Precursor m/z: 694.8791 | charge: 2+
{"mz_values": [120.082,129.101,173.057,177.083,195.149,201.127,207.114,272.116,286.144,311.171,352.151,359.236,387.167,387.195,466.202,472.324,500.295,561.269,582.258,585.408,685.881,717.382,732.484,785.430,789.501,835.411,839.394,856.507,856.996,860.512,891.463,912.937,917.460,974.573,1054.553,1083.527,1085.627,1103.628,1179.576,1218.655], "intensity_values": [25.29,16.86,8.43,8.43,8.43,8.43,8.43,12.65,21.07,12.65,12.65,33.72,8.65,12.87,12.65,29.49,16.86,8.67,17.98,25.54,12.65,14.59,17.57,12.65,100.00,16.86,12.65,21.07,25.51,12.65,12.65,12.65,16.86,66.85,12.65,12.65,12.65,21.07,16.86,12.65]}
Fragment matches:
y3: 359.236
y4: 472.324
y5: 585.408
y6: 732.484
y7: 789.501
y9: 974.573
y10: 1103.628
y11: 1218.655
b3: 286.144
y10-H2O: 1085.627
b6-H2O: 582.258
b11-H2O: 1083.527
precursor-H2O^2: 685.881
int GD: 173.057
imm. F: 120.082
Top candidate: IGDEGQGFLIALR
Conf.: 99%
Mods: none; Error: -1.7 ppm; Explained intensity: 55%; Backbone bonds with an ion: 8 of 12; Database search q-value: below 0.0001

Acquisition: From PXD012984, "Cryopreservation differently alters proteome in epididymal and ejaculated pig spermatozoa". Biological source: Sus scrofa domesticus. Recorded for this sample: material: spermatozoa. Proteolysis was carried out with trypsin. The measurements were made on TripleTOF 5600.